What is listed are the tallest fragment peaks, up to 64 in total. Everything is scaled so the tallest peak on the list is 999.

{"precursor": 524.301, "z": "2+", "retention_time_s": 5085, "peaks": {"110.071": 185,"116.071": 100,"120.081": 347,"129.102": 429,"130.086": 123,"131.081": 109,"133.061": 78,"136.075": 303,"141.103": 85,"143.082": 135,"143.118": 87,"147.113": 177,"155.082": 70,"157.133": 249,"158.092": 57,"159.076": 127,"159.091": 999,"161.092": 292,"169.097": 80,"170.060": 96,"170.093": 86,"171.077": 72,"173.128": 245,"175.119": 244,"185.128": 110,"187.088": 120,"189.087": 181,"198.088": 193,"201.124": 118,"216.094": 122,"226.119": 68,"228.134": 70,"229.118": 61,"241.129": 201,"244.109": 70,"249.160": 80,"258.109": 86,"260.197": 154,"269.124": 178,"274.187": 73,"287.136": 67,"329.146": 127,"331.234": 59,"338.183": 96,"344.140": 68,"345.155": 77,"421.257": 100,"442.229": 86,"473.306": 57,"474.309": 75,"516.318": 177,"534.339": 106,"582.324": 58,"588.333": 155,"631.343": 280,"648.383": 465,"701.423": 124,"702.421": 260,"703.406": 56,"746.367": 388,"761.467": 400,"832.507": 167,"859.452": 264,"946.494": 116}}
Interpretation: GGTAINLFVR - 99%
Modifications: none; Molecular formula: C47H78N14O13; Monoisotopic mass: 1046.5873 Da; Bond coverage: 7 of 9; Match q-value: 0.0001; Protein: Nucleotidyl transferase AbiEii/AbiGii toxin family protein (Rmet_1562, Q1LN31)
Interpreted peaks:
175.12	y1
274.19	y2
421.26	y3
534.34	y4
648.38	y5
761.47	y6
832.51	y7
216.09	b3
287.14	b4
158.09	y1-NH3
198.09	b3-H2O
269.12	b4-H2O
120.08	immonium F
Likely co-fragmented peptide: TGWLDAAALK [z=2] - y1 147.11, b2 159.08, y2 260.20, y3 331.23, b3 345.16, y5 473.31, y6 588.33, y7 701.42

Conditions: In terms of species, the sample is from Cupriavidus metallidurans CH34. Experimental condition: medium: Tris-buffered mineral salt medium with sodium gluconate. The digesting enzyme was trypsin. The instrument in this experiment was Orbitrap Exploris 480; ions were fragmented by HCD.